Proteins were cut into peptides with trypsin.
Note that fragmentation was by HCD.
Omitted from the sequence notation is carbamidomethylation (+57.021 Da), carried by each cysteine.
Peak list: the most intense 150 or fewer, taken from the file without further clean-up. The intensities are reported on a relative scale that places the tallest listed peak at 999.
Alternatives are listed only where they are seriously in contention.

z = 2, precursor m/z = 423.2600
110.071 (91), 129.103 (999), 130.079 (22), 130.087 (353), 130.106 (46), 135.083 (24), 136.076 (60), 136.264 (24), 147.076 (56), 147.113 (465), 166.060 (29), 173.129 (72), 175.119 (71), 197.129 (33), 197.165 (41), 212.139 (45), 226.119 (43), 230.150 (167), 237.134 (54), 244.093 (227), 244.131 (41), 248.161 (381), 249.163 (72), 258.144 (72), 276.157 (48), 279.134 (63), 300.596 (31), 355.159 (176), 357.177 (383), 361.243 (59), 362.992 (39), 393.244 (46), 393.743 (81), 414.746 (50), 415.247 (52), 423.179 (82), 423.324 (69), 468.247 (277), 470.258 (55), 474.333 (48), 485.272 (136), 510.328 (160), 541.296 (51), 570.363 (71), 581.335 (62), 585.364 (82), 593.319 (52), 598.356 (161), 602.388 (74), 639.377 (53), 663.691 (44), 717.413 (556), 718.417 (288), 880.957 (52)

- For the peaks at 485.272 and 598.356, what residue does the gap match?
  The residue matching the gap of 113.084 is leucine or isoleucine (L/I), residue mass 113.084.

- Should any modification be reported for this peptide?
  No.

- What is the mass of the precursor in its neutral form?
  844.505 Da; that is (m/z − 1.00728) times 2.

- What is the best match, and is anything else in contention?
  KDQLITK [confident, 99%]

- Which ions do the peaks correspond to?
  129.103,y1-H2O
130.087,y1-NH3
130.106,y1-H2O M+1
147.113,y1
226.119,b2-H2O
230.150,y2-H2O
244.093,DQ internal
244.131,b2
248.161,y2
249.163,y2 M+1
355.159,b3-NH3
357.177,DQL internal
361.243,y3
414.746,parent-NH3(2+)
415.247,parent-NH3(2+) M+1
468.247,b4-NH3
470.258,DQLI internal
474.333,y4
485.272,b4
570.363,a5
581.335,b5-NH3
585.364,y5-NH3
598.356,b5
602.388,y5
717.413,y6
718.417,y6 M+1